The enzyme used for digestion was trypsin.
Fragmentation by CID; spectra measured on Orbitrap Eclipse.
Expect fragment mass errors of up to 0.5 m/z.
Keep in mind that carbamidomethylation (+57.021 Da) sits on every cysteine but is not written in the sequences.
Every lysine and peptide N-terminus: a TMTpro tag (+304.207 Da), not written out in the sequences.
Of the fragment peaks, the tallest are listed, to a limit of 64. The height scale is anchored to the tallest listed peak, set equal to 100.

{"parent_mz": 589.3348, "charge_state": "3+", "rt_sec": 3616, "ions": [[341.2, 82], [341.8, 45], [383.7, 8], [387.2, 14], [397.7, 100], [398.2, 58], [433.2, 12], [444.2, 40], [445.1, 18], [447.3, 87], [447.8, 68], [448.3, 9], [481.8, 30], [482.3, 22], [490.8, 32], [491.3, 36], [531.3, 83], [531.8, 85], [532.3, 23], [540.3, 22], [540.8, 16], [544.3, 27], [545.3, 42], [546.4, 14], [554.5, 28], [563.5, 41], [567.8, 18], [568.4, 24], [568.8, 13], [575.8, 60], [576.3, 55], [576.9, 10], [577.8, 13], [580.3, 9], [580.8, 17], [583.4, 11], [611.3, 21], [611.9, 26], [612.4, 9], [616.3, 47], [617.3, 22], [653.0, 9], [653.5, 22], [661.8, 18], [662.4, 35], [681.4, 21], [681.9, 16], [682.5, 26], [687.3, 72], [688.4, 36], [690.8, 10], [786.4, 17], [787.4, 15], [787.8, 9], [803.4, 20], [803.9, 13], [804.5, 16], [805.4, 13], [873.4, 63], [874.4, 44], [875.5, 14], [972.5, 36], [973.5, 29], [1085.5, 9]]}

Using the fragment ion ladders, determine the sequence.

Precursor (3+) at m/z 589.3348: neutral mass 1764.983 Da.

y-ion ladder, read starting at the C-terminus, from H2O plus a proton (19.018):
y? 387.2: +368.2 = a stretch of undetermined residues
y? 444.2: +57.0 = G
y? 545.3: +101.1 = T
y? 616.3: +71.0 = A
y? 687.3: +71.0 = A
y? 786.4: +99.1 = V
y? 873.4: +87.0 = S
y? 972.5: +99.1 = V
y? 1085.5: +113.0 = L/I
Mass difference, last y ion to MH+: 680.5 = a stretch of undetermined residues

Here is the b series, read from the N-terminus and starting from a proton (1.007):
b? 544.3: +543.3 = a stretch of undetermined residues
b? 681.4: +137.1 = H

From these steps alone: <543.3>HLVSVAATG<368.2>. Each L may be isoleucine.

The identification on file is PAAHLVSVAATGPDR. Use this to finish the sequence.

543.3 Da is (+304.21)-PAA, whose residues add up to 543.334.
368.2 Da is PDR, whose residues add up to 368.181.
Total: 1764.981 Da calculated, 1764.983 Da from the precursor.

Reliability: 99%
Fragment matches:
387.2 y3
444.2 y4
545.3 y5
616.3 y6
687.3 y7
786.4 y8
873.4 y9
972.5 y10
1085.5 y11
544.3 b3
681.4 b4
341.2 b4++
397.7 b5++
447.3 b6++
490.8 b7++
540.3 b8++
575.8 b9++
611.3 b10++
661.8 b11++
653.0 b11-H2O++
583.4 parent-H2O+++
546.4 y5 iso1
617.3 y6 iso1
688.4 y7 iso1
874.4 y9 iso1
973.5 y10 iso1